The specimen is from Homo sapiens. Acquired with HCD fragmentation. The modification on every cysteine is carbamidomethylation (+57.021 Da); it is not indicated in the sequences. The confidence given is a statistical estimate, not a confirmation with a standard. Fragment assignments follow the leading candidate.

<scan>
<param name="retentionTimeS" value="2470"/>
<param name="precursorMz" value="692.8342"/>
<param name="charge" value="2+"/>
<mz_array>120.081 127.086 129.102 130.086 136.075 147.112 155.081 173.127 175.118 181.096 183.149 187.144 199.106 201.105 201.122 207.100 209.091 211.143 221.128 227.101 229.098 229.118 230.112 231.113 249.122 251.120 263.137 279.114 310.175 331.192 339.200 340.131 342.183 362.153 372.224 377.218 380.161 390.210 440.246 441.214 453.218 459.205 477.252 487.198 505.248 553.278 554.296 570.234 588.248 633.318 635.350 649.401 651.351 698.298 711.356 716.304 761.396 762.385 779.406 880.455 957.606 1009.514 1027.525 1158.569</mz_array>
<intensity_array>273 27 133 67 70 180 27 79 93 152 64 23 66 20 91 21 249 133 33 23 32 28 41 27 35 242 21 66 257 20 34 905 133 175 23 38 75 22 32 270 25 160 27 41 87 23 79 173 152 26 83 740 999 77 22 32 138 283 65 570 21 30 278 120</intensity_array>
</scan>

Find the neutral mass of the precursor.
From (m/z − 1.00728) × 2 we get 1383.654 Da.

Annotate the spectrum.
y5	651.351
b3-H2O	340.131
y7	880.455
y6-NH3	762.385
y8	1027.525
immonium F	120.081
y3	441.214
y2	310.175
b2-H2O	209.091
int. MF-CO	251.120
y1	147.112
int. MFT-H2O	362.153
b5-H2O	588.248
y1-H2O	129.102
int. PL	211.143
int. PLM	342.183
y9	1158.569
int. PLMY	505.248
y4	554.296
int. MFT	380.161
immonium Y	136.075
y1-NH3	130.086
a2	199.106
int. MF	279.114
y6	779.406
int. PL-CO	183.149
int. TQ	230.112
b4-H2O	487.198
int. FT	249.122
int. QPL	339.200
int. FT-CO	221.128
b6-H2O	716.304
int. PM	229.098
int. TQPL	440.246
y8-H2O	1009.514
int. FT-H2O	231.113
b2	227.101
y6 2+	390.210
int. PM-CO	201.105

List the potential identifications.
EPMFTQPLMYK
Confidence in the match: 0.99

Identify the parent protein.
2-oxoglutarate dehydrogenase-like, mitochondrial (OGDHL, Q9ULD0), residues 505 to 515; number of other genes with the same peptide: 1.

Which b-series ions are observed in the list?
b2.

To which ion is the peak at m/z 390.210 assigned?
m/z 390.210 corresponds to y6 2+, i.e. the last 6 residues (QPLMYK), charge 2+.

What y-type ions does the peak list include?
y1, y2, y3, y4, y5, y6, y7, y8 and y9.